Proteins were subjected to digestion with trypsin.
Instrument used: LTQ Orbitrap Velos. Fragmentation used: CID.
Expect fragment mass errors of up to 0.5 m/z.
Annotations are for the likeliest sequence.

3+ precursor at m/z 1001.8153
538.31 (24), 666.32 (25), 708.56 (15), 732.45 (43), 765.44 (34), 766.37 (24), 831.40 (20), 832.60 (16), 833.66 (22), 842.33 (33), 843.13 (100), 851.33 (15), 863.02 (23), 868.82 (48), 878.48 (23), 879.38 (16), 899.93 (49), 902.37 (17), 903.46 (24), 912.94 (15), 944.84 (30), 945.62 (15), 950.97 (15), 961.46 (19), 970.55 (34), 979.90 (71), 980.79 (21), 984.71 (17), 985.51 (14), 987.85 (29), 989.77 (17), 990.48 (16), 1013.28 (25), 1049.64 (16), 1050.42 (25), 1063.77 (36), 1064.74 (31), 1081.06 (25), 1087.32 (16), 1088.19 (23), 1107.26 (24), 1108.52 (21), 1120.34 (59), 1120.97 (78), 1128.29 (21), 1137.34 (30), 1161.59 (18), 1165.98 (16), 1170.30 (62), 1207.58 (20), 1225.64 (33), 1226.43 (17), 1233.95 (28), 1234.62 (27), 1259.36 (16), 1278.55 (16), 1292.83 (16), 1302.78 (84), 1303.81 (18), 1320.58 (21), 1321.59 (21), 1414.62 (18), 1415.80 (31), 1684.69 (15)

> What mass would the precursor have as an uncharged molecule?
First m/z − 1.00728, then × 3: 3002.424 Da.

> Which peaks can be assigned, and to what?
y7	732.45
y8 +V	831.40
y9 +A	902.37
y10 +F	1049.64
y12 +HC[Nethylmaleimide]	1414.62
y15++ +PGD	842.33
y18++ +AVN	984.71
y19++ +G	1013.28
y20++ +T	1063.77
y21++ +L	1120.34
y23++ +QV	1233.95
y24+++ +H	868.82
b4	538.31
b5 +Q	666.32
b7 +VL	878.48
b12	1320.58
b19++	1087.32
b8-H2O	961.46
b6 or y13++	765.44
b7 isotope	879.38
b12 isotope	1321.59

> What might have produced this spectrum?
[Acetyl]-MNLHQVLTGAVNPGDHC[Nethylmaleimide]FAVGSVGEQR
Est. probability: 99%